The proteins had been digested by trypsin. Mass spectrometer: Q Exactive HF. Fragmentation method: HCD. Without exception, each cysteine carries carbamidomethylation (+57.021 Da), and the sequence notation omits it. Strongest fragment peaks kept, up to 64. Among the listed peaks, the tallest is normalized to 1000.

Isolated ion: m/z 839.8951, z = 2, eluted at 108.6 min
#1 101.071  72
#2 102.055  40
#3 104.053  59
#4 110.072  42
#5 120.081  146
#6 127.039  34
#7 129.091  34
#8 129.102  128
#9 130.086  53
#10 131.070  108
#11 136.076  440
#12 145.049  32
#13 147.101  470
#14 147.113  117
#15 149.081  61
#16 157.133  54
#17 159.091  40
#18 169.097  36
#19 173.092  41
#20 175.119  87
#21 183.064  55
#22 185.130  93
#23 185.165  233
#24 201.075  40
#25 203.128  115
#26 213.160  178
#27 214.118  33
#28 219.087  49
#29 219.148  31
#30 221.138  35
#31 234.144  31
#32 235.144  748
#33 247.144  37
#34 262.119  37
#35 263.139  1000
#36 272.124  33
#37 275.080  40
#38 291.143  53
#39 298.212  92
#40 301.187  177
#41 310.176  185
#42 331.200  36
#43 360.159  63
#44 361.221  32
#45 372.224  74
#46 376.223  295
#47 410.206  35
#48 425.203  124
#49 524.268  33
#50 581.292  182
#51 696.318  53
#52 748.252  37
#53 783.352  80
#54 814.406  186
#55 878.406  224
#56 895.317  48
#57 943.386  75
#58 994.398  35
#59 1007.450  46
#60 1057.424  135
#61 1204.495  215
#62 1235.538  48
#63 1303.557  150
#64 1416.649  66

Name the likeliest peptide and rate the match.
1) YVIVFNCSDGVDYK 99%

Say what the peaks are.
263.139 b2, 235.144 a2, 136.076 Imm-Y, 376.223 b3, 185.165 VI-CO internal, 1204.495 y10, 310.176 y2, 581.292 y5, 213.160 VI internal, 1303.557 y11, 120.081 Imm-F, 1057.424 y9, 129.102 y1-H2O, 425.203 y3, 147.113 y1, 783.352 y7, 943.386 y8, 1416.649 y12, 696.318 y6, 130.086 y1-NH3, 275.080 NC internal, 262.119 FN internal, 247.144 VF internal, 272.124 DGV internal, 524.268 y4, 219.148 VF-CO internal